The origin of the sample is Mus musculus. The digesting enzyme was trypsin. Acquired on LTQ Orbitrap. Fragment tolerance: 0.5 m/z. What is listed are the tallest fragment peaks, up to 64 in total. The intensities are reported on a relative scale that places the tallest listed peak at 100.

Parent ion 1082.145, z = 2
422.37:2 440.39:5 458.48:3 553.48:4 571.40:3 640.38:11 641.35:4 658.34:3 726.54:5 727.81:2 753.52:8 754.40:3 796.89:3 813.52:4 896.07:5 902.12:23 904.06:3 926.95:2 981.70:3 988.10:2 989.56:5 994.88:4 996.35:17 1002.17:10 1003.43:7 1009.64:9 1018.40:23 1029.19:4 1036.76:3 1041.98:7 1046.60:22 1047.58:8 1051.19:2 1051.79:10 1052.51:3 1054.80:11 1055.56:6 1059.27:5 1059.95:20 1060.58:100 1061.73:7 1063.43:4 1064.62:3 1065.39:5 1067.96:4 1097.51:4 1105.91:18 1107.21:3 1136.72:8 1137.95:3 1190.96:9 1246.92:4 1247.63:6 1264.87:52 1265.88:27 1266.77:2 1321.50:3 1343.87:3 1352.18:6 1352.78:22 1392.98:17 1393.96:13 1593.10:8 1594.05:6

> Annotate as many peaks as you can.
y6 = 726.54; y7 = 813.52; y10 = 1054.80; y12 = 1264.87; y13 = 1392.98; y15 = 1593.10; b5 = 571.40; b6 = 658.34; y10-H2O = 1036.76; y12-H2O = 1246.92; b4-H2O = 440.39; b5-H2O = 553.48; b6-H2O = 640.38; b7-H2O = 753.52; b6-H2O iso1 = 641.35; b7-H2O iso1 = 754.40; y12 iso1 = 1265.88; y13 iso1 = 1393.96; y15 iso1 = 1594.05

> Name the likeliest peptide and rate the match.
[+57.0215]-TPTTLSIKPLGAISPVLNRK (prob. 85%)

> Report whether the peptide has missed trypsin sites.
1 altogether: after R19.

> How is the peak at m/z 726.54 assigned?
The ion y6 gives the peak at m/z 726.54; it corresponds to the last 6 residues (PVLNRK), charge 1+.